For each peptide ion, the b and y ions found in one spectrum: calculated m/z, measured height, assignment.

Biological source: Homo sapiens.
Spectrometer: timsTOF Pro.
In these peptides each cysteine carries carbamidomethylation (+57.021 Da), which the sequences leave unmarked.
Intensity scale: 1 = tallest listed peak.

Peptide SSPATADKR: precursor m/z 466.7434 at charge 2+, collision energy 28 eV
272.124 0.339 "b3"
489.278 0.068 "y4"
590.326 0.552 "y5"
661.363 1.000 "y6"
758.416 0.757 "y7"
845.448 0.104 "y8"

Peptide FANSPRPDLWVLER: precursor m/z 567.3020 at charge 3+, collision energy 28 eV
417.246 0.466 "y3"
516.314 0.198 "y4"
592.796 0.359 "b10^2"
640.859 0.316 "y10^2"
642.330 0.444 "b11^2"
684.375 0.384 "y11^2"
702.393 0.268 "y5"
741.397 1.000 "y12^2"
776.915 0.540 "y13^2"
815.477 0.186 "y6"
885.421 0.299 "b8"
930.504 0.192 "y7"
998.505 0.181 "b9"
1027.557 0.155 "y8"
1184.585 0.291 "b10"
1481.786 0.025 "y12"

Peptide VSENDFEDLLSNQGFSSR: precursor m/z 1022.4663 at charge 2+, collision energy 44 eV
262.151 1.000 "y2"
349.183 0.515 "y3"
545.220 0.473 "b5"
553.273 0.341 "y5"
692.289 0.419 "b6"
795.374 0.683 "y7"
821.331 0.377 "b7"
882.406 0.719 "y8"
995.490 0.497 "y9"
1049.442 0.461 "b9"
1108.575 0.228 "y10"
1223.601 0.329 "y11"
1352.644 0.443 "y12"
1363.601 0.557 "b12"
1499.713 0.479 "y13"

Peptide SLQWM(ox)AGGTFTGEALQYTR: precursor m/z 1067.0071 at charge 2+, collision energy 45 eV
276.167 0.271 "y2"
439.230 0.480 "y3"
515.261 1.000 "b4"
567.289 0.769 "y4"
662.297 0.625 "b5"
680.373 0.244 "y5"
733.334 0.480 "b6"
751.410 0.199 "y6"
790.355 0.389 "b7"
880.452 0.443 "y7"
937.474 0.258 "y8"
948.424 0.398 "b9"
1095.493 0.267 "b10"
1185.590 0.127 "y10"
1196.541 0.204 "b11"
1286.638 0.339 "y11"
1400.680 0.204 "y13"
1453.642 0.104 "b14"

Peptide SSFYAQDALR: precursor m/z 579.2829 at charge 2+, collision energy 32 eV
288.203 0.481 "y2"
322.140 0.663 "b3"
359.240 1.000 "y3"
474.267 0.475 "y4"
556.240 0.625 "b5"
602.326 0.725 "y5"
673.363 0.819 "y6"
836.426 0.831 "y7"
983.495 0.513 "y8"

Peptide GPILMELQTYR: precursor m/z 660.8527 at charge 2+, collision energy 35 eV
268.166 0.064 "b3"
338.182 0.062 "y2"
381.250 0.063 "b4"
439.230 0.129 "y3"
512.290 0.100 "b5"
567.289 0.271 "y4"
641.333 0.244 "b6"
680.373 0.459 "y5"
754.417 0.124 "b7"
809.415 0.404 "y6"
882.475 0.099 "b8"
940.456 1.000 "y7"
1053.540 0.433 "y8"
1166.624 0.092 "y9"

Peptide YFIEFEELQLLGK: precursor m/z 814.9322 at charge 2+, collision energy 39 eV
311.139 0.946 "b2"
424.223 0.848 "b3"
430.302 0.783 "y4"
553.266 0.652 "b4"
800.488 0.609 "y7"
829.377 0.239 "b6"
929.530 1.000 "y8"
1076.599 0.511 "y9"
1205.641 0.870 "y10"
1312.646 0.109 "b10"
1318.725 0.228 "y11"

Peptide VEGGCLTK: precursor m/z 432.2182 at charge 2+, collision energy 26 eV
248.160 0.213 "y2"
361.245 0.971 "y3"
521.275 0.276 "y4"
578.297 0.169 "y5"
635.318 1.000 "y6"
764.361 0.445 "y7"

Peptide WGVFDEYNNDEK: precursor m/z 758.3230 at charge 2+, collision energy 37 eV
244.108 0.125 "b2"
276.155 0.100 "y2"
343.176 0.168 "b3"
391.182 0.104 "y3"
490.245 0.073 "b4"
505.225 0.234 "y4"
605.272 0.188 "b5"
619.268 0.511 "y5"
734.314 0.119 "b6"
782.332 1.000 "y6"
897.378 0.055 "b7"
911.374 0.448 "y7"
1011.421 0.048 "b8"
1026.401 0.865 "y8"
1125.464 0.063 "b9"
1173.469 0.798 "y9"
1240.491 0.020 "b10"
1272.538 0.101 "y10"
1329.559 0.259 "y11"
1369.533 0.018 "b11"

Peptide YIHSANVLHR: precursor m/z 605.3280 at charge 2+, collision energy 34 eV
312.178 0.420 "y2"
414.214 0.170 "b3"
425.262 0.155 "y3"
501.246 0.271 "b4"
524.330 0.183 "y4"
572.283 0.243 "b5"
638.373 0.476 "y5"
686.326 0.177 "b6"
709.410 0.757 "y6"
785.394 0.404 "b7"
796.442 1.000 "y7"
898.478 0.221 "b8"
933.501 0.426 "y8"
1046.585 0.287 "y9"

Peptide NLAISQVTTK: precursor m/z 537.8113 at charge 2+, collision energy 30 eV
228.134 0.316 "b2"
248.160 0.258 "y2"
299.171 0.287 "b3"
349.208 0.319 "y3"
412.255 0.122 "b4"
448.277 0.276 "y4"
499.287 0.296 "b5"
576.335 0.167 "y5"
627.346 0.187 "b6"
663.367 0.243 "y6"
776.451 0.254 "y7"
847.488 1.000 "y8"
960.572 0.087 "y9"